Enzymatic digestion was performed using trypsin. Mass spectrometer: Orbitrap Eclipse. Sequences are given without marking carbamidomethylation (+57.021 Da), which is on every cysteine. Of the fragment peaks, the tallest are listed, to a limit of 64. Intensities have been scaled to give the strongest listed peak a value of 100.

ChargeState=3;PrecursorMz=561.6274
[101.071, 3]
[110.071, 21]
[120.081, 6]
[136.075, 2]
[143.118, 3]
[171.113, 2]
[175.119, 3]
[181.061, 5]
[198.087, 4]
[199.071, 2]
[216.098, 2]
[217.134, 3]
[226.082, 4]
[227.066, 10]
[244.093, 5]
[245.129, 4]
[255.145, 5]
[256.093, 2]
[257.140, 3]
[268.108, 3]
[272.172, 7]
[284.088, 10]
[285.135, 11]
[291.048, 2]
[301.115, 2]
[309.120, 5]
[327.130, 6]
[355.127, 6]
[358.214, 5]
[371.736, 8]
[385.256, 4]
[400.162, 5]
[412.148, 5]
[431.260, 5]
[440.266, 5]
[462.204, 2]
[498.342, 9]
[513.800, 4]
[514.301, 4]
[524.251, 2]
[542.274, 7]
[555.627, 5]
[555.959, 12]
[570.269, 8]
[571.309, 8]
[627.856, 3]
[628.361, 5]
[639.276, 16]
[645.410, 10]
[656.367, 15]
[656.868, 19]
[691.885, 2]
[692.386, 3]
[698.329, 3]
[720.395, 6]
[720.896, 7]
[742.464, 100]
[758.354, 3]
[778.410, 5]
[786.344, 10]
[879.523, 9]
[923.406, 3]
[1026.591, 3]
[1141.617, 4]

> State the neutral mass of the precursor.
Using (m/z − 1.00728) × 3, the mass is 1681.860 Da.

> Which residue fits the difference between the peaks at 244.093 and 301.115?
The step is 57.022; glycine (G) has residue mass 57.021 and matches it.

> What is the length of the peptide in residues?
Its length is 15 residues.

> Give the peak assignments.
y1 +R at 175.119, y2 +P at 272.172, y3 +L at 385.256, y4 +L at 498.342, y5 +F at 645.410, y6 +P at 742.464, y6++ at 371.736, y7 +H at 879.523, y7++ at 440.266, y8 +F at 1026.591, y8++ at 513.800, y9 +D at 1141.617, y9++ at 571.309, y10++ +L at 627.856, y11++ +G at 656.367, y12++ +A at 691.885, y13++ +G at 720.395, b2 +QD at 244.093, b3 +G at 301.115, y2-NH3 at 255.145, b2-H2O at 226.082, b2-NH3 at 227.066, b3-NH3 at 284.088, b4-NH3 at 355.127, b5-NH3 at 412.148, b6-H2O at 524.251, b7-H2O at 639.276, b8-H2O at 786.344, b9-H2O at 923.406, b9-H2O++ at 462.204, a1 at 101.071, a2 at 216.098, p-H2O+++ at 555.627, int GL-CO at 143.118, int GL at 171.113, int PF-CO at 217.134, int PF at 245.129, int FH-CO at 257.140, int FH at 285.135, int PFL at 358.214, int DFH at 400.162, H immonium at 110.071, F immonium at 120.081, y8++ 13C at 514.301, y10++ 13C at 628.361, y11++ 13C at 656.868, y12++ 13C at 692.386, y13++ 13C at 720.896

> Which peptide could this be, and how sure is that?
QDGAGLDFHPFLLPR (99%)

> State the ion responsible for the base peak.
The peak at m/z 742.464 comes from y6, that is, the last 6 residues (PFLLPR), charge 1+.

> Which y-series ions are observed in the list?
y1, y2, y3, y4, y5, y6, y7, y8, y9, y10, y11, y12 and y13.

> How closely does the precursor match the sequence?
The calculated value is m/z 561.6265, and the resulting error is +1.6 ppm.

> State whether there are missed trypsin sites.
No missed sites.